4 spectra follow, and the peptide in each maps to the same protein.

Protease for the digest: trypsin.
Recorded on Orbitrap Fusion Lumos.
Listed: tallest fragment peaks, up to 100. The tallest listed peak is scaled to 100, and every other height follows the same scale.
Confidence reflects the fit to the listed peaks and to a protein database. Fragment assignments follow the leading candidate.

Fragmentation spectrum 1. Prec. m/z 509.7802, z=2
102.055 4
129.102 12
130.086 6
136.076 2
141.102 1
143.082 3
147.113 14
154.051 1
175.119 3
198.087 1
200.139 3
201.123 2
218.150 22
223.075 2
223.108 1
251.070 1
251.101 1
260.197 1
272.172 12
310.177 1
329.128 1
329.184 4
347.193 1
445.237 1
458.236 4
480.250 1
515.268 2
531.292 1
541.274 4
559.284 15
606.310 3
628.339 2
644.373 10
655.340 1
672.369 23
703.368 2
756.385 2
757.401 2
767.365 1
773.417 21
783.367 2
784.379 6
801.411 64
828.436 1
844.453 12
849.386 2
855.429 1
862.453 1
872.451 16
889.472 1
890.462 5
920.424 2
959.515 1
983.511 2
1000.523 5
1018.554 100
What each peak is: 147.113 [y1], 218.150 [y2], 347.193 [y3], 862.453 [y8], 458.236 [b4], 559.284 [b5], 672.369 [b6], 801.411 [b7], 872.451 [b8], 129.102 [y1-H2O], 130.086 [y1-NH3], 200.139 [y2-H2O], 201.123 [y2-NH3], 329.184 [y3-H2O], 541.274 [b5-H2O], 655.340 [b6-NH3], 784.379 [b7-NH3], 855.429 [b8-NH3], 531.292 [a5], 644.373 [a6], 773.417 [a7], 844.453 [a8], 1018.554 [p], 102.055 [imm. E]
Interpretation: RATETLEAK
ID confidence: 99%

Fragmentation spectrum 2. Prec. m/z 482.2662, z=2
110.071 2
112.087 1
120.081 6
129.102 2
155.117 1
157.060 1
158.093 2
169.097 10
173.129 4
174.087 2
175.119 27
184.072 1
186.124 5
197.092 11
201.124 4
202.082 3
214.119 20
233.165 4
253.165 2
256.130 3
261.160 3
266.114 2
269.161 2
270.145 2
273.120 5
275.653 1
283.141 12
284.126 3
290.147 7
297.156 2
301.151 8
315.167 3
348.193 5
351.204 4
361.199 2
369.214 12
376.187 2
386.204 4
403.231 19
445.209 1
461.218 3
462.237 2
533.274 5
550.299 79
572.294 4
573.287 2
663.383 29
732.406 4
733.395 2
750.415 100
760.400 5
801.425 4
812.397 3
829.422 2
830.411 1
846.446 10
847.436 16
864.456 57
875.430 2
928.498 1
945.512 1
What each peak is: 175.119 [y1], 290.147 [y2], 403.231 [y3], 550.299 [y4], 275.653 [y4 2+], 663.383 [y5], 750.415 [y6], 864.456 [y7], 214.119 [b2], 301.151 [b3], 158.093 [y1-NH3], 273.120 [y2-NH3], 386.204 [y3-NH3], 533.274 [y4-NH3], 732.406 [y6-H2O], 733.395 [y6-NH3], 846.446 [y7-H2O], 847.436 [y7-NH3], 197.092 [b2-NH3], 283.141 [b3-H2O], 284.126 [b3-NH3], 186.124 [a2], 173.129 [SL-CO internal], 174.087 [NS-CO internal], 184.072 [NS-H2O internal], 201.124 [SL internal], 202.082 [NS internal], 233.165 [LF-CO internal], 261.160 [LF internal], 297.156 [NSL-H2O internal], 315.167 [NSL internal], 348.193 [SLF internal], 376.187 [FID internal], 462.237 [NSLF internal], 112.087 [imm. R-NH3], 120.081 [imm. F]
Interpretation: VNSLFIDR
ID confidence: 99%

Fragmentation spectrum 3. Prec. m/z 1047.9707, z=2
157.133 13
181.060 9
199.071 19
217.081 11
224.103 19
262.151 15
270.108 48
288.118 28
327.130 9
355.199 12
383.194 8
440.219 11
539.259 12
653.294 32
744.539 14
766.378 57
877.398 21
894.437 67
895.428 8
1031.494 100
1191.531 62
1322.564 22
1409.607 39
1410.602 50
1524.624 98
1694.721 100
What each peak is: 262.151 [y2], 539.259 [y4], 653.294 [y5], 766.378 [y6], 894.437 [y7], 1031.494 [y8], 1191.531 [y9], 1322.564 [y10], 1409.607 [y11], 1524.624 [y12], 1694.721 [y14], 217.081 [b2], 288.118 [b3], 877.398 [y7-NH3], 199.071 [b2-H2O], 270.108 [b3-H2O], 383.194 [b4-H2O], 440.219 [b5-H2O], 1410.602 [y11 13C]
Interpretation: ESAIGIDSMC(cam)HQLNNYSR
ID confidence: 99%

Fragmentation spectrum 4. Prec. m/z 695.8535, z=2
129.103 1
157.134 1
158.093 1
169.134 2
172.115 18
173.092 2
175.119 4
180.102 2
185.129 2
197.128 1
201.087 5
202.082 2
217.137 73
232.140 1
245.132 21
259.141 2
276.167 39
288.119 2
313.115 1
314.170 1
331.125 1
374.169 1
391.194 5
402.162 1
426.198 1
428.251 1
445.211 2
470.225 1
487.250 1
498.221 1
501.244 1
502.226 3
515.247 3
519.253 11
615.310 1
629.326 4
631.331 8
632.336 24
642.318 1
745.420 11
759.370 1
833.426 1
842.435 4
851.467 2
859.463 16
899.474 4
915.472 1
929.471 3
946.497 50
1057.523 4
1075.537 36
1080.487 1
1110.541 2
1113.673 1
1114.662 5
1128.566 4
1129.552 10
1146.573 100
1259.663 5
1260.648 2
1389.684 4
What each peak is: 175.119 [y1], 276.167 [y2], 391.194 [y3], 519.253 [y4], 632.336 [y5], 745.420 [y6], 859.463 [y7], 946.497 [y8], 1075.537 [y9], 1146.573 [y10], 1259.663 [y11], 245.132 [b2], 445.211 [b4], 759.370 [b7], 158.093 [y1-NH3], 259.141 [y2-NH3], 374.169 [y3-NH3], 501.244 [y4-H2O], 502.226 [y4-NH3], 615.310 [y5-NH3], 842.435 [y7-NH3], 929.471 [y8-NH3], 1057.523 [y9-H2O], 1128.566 [y10-H2O], 1129.552 [y10-NH3], 217.137 [a2], 157.134 [IA-CO internal], 173.092 [AE-CO internal], 185.129 [IA internal], 201.087 [AE internal], 202.082 [SN internal], 288.119 [AES internal], 313.115 [ESN-H2O internal], 314.170 [IAE internal], 331.125 [ESN internal], 402.162 [AESN internal], 428.251 [SNLL internal]
Interpretation: MIAESNLLQDTR
ID confidence: 99%

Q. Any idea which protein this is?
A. Tektin (g.23911, A0A1B6GN08, Cuerna arida).

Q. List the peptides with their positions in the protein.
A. MIAESNLLQDTR (183-194), ESAIGIDSMCHQLNNYSR (278-295), RATETLEAK (366-374), VNSLFIDR (479-486).

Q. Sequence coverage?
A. covered=47; length=504 residues; coverage=9%